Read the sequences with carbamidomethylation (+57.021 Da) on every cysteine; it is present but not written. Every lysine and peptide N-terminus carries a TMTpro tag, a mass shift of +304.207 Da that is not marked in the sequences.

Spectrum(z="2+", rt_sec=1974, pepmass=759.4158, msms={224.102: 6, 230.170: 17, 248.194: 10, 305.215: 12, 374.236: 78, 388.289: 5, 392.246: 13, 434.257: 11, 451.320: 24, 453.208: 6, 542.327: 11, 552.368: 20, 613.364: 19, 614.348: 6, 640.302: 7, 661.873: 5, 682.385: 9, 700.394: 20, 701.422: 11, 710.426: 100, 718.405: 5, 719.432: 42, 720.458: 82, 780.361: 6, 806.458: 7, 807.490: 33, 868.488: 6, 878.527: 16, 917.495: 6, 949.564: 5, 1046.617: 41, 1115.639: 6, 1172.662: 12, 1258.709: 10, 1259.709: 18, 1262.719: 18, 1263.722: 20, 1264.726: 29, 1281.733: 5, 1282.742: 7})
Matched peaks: intact tag = 305.215 | y_1 = 451.320 | b_3-H3PO4 = 542.327 | y_2 = 552.368 | b_4-H3PO4 = 613.364 | b_3 = 640.302 | b_5-H3PO4 = 700.394 | precursor-H3PO4 2+ = 710.426 | y_4 = 720.458 | b_5-H2O = 780.361 | y_5 = 807.490 | b_7-H3PO4 = 868.488 | y_6 = 878.527 | y_7 = 949.564 | y_8 = 1046.617
Potential peptides:
1) S[Phospho]PAASPATK, probability 99%
Calculated mass: 1516.8148 Da
Precursor error: +1.5 ppm
Explained intensity: 53%
Cleavages seen: 7 of 8
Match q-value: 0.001
Source protein: MICAL-like protein 1 (MICALL1, Q8N3F8)
Location: 640-648
Peptide ends: one end was not made by the enzyme
Order not fixed by the main ion series: P6-A7

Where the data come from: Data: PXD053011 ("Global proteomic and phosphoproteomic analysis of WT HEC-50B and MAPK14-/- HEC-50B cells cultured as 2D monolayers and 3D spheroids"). Source organism: Homo sapiens. The sample: strain: HEC-50B; material: cells; time: 12 days culture; extract: phosphopeptides (Fe-NTA enrichment); mixed conditions: wild type and MAPK14 knockout, 2D monolayer and 3D spheroid; fraction: 3. enzyme=trypsin. Fragmentation by HCD; spectra measured on Orbitrap Exploris 480.